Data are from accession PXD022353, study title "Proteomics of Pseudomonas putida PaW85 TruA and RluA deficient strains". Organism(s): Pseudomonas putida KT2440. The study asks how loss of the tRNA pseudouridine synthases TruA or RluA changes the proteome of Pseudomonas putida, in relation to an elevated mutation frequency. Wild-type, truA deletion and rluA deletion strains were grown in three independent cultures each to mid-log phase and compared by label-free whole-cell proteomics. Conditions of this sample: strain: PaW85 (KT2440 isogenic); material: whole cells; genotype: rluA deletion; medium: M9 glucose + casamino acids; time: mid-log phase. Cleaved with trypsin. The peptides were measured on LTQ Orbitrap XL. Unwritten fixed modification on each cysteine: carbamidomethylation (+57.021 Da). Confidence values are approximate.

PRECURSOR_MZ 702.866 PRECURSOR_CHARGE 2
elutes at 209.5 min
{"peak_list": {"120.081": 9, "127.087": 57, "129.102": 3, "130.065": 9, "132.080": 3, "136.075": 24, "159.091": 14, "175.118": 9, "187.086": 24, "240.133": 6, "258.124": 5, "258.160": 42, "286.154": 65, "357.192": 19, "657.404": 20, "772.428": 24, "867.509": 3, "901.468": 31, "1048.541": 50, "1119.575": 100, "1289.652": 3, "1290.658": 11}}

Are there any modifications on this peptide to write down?
Nope.

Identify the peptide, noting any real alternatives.
#1 VWAFEDALQAVR (secure, 99%)

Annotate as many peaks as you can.
120.08 -> Imm-F, 159.09 -> Imm-W, 175.12 -> y1, 258.12 -> int WA, 258.16 -> a2, 286.15 -> b2, 357.19 -> b3, 657.40 -> y6, 772.43 -> y7, 901.47 -> y8, 1048.54 -> y9, 1119.58 -> y10

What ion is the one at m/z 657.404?
m/z 657.404 is y6: the last 6 residues (ALQAVR), charge 1+.

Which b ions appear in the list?
b2 and b3.

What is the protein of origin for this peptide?
ADP-ribose pyrophosphatase (nudF, Q88DA8), residues 170 to 181.